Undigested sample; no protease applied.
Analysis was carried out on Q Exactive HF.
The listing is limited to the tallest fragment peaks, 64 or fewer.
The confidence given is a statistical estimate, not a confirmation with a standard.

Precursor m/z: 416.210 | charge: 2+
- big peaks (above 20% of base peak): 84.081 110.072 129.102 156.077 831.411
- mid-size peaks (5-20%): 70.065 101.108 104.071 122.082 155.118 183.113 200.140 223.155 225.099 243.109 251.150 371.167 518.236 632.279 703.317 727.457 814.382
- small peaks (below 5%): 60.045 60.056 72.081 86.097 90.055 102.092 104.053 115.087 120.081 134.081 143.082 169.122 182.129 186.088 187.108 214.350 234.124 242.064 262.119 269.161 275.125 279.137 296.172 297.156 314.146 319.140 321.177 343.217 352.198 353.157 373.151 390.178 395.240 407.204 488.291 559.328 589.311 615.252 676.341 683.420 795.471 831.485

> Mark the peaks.
156.077: y1+ +H; 243.109: y2+ +S; 314.146: y3+ +A; 371.167: y4+ +G; 186.088: y4++; 518.236: y5+ +F; 632.279: y6+ +N; 703.317: y7+ +A; 200.140: b2+ +KA; 589.311: b6+; 676.341: b7+ +S; 225.099: y2-H2O+; 353.157: y4-H2O+; 615.252: y6-NH3+; 182.129: b2-H2O+; 183.113: b2-NH3+; 296.172: b3-H2O+; 297.156: b3-NH3+; 101.108: a1+; 407.204: p-H2O++; 831.411: p+; 319.140: int(NFG); 390.178: int(ANFG); 60.045: immonium S; 84.081: immonium K-NH3; 110.072: immonium H; 120.081: immonium F

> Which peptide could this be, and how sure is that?
  KANFGASH (0.99)

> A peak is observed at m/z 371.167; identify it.
m/z 371.167 is y4+: the last 4 residues (GASH), charge 1+.

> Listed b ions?
b2, b6 and b7.